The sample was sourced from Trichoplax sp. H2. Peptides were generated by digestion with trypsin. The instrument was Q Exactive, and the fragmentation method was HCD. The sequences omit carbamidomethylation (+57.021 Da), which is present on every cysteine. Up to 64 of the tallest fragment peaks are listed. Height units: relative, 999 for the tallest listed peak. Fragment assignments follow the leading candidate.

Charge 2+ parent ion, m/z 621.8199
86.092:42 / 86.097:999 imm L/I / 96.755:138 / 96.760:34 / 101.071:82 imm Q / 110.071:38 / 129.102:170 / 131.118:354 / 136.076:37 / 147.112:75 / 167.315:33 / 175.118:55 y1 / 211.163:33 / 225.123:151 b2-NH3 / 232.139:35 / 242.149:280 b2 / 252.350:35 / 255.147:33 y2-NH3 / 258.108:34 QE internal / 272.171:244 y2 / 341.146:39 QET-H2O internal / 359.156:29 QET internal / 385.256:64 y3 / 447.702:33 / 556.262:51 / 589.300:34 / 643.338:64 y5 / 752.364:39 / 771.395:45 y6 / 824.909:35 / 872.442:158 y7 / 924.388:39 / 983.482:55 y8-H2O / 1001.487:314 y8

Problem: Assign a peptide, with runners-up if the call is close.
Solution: IQETQEELPR (confidence 99%)